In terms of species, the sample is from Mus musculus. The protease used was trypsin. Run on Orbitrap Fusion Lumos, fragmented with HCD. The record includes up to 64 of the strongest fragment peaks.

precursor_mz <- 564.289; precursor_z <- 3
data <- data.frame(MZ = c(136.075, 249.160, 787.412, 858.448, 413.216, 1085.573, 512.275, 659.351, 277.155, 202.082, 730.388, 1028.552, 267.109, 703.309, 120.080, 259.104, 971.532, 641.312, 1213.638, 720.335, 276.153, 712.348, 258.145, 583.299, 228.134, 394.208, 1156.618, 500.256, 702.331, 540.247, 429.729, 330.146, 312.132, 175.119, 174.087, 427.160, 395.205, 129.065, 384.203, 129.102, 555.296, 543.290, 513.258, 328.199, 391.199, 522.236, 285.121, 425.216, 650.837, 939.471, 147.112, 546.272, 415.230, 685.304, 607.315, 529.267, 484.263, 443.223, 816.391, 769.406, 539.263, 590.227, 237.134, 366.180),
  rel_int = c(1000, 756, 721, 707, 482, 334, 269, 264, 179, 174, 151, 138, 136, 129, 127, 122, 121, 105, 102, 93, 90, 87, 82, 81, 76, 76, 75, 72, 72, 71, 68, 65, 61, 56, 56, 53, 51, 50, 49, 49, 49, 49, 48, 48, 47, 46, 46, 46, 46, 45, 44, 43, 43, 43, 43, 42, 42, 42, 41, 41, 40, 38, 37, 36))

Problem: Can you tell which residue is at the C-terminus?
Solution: Lysine (K).

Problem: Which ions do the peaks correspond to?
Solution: imm F at 120.080, internal GA at 129.065, y1-H2O at 129.102, imm Y at 136.075, y1 at 147.112, internal NS-CO at 174.087, internal NS at 202.082, internal LN at 228.134, internal VH at 237.134, a2 at 249.160, y2-H2O at 258.145, internal NSG at 259.104, internal HE at 267.109, y2 at 276.153, b2 at 277.155, internal VHE at 366.180, internal FVH at 384.203, b3 at 391.199, y7++ at 394.208, y3-H2O at 395.205, y3 at 413.216, y8++ at 429.729, y11++ at 543.290, y13++ at 607.315, y14++ at 650.837, y5 at 659.351, b8-H2O at 702.331, b8-NH3 at 703.309, b8 at 720.335, y6 at 730.388, y7-H2O at 769.406, y7 at 787.412, b9-NH3 at 816.391, y8 at 858.448, y9 at 971.532, y10 at 1028.552, y11 at 1085.573, y12 at 1156.618, y13 at 1213.638

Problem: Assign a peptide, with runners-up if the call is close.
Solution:
#1 YLNSGAGGLAGAFVHEK	confident

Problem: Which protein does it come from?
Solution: Kynureninase (Kynu, Q9CXF0), residues 277 to 293.

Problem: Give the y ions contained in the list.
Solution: y1, y2, y3, y5, y6, y7, y8, y9, y10, y11, y12, y13 and y14.

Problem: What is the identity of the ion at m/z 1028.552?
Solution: What appears at m/z 1028.552 is y10, namely the last 10 residues (GLAGAFVHEK), charge 1+.